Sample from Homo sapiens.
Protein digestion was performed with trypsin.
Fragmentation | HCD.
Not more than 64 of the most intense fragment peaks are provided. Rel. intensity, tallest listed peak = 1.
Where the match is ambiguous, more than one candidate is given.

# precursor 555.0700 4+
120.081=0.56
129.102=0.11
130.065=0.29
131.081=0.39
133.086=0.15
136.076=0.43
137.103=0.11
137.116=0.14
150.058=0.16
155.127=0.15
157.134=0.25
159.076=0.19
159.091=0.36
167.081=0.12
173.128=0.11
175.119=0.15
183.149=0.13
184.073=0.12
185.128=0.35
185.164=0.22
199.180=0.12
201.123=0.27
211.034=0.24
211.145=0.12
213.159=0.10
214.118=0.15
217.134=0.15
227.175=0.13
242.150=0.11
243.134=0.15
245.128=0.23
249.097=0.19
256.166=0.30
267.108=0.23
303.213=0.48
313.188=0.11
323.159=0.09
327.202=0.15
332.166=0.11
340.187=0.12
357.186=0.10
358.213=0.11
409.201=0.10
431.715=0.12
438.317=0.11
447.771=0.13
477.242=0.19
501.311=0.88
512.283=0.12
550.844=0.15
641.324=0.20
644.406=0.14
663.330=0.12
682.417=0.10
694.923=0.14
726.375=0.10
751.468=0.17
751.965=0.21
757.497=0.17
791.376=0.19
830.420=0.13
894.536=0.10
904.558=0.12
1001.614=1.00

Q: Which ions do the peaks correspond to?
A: 175.12 [y1 +R], 303.21 [y2 +K], 644.41 [y5 +LLD], 757.50 [y6 +L], 904.56 [y7 +F], 1001.61 [y8 +P], 501.31 [y8 2+], 550.84 [y9 2+ +V], 267.11 [b2 +EH], 477.24 [b4 +PL], 663.33 [b5 +W], 332.17 [b5 2+], 791.38 [b6 +Q], 431.72 [b7 2+ +A], 249.10 [b2-H2O], 323.16 [b5-H2O 2+], 157.13 [internal AI-CO], 183.15 [internal PL-CO], 185.13 [internal AI], 185.16 [internal IV-CO], 199.18 [internal LL-CO], 211.15 [internal PL], 213.16 [internal IV], 214.12 [internal AAA], 217.13 [internal PF-CO], 227.18 [internal LL], 245.13 [internal PF], 256.17 [internal AAI], 327.20 [internal AAAI], 358.21 [internal PFL], 120.08 [immonium F], 159.09 [immonium W]

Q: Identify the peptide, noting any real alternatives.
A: EHPLWQAAAIVPFLLLDKR [99%]

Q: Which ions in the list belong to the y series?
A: y1, y2, y5, y6, y7, y8 and y9.

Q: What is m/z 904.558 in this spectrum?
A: The peak at m/z 904.558 is y7: the last 7 residues (FLLLDKR), charge 1+.

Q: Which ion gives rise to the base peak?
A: mz=1001.614; ion=y8; description=the last 8 residues (PFLLLDKR), charge 1+

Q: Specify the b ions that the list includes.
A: b2, b4, b5, b6 and b7.